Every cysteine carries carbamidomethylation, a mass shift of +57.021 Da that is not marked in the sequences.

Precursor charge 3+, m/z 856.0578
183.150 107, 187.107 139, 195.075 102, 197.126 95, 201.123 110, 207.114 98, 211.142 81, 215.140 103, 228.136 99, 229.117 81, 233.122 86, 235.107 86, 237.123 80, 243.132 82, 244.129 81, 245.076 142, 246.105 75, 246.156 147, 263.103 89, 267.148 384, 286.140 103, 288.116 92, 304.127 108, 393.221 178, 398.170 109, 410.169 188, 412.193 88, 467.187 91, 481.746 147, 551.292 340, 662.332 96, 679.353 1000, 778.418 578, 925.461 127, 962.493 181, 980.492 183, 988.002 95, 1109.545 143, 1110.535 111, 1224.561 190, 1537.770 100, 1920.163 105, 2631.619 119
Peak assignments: [(246.156, "y2 +AR"), (393.221, "y3 +F"), (551.292, "y5 +SA"), (679.353, "y6 +Q"), (778.418, "y7 +V"), (980.492, "y8 +W(ox)"), (1109.545, "y9 +E"), (1224.561, "y10 +D"), (410.169, "b3 +FFD"), (481.746, "y8-H2O^2"), (267.148, "a2"), (197.126, "internal TL-H2O"), (207.114, "internal YA-CO"), (215.140, "internal TL"), (228.136, "internal VQ"), (235.107, "internal YA"), (245.076, "internal DE"), (263.103, "internal FD")]
Candidate sequences:
1. FFDYYGTLTYADEW(ox)VQSAFAR: 40%
2. other: 60%
Neutral mass: 2565.152 Da

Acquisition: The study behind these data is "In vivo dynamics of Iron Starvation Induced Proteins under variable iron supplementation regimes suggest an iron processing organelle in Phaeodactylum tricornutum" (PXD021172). Species sampled: Phaeodactylum tricornutum. Conditions of this sample: material: cells. The digest was prepared with trypsin. For these measurements the instrument was Q Exactive Plus.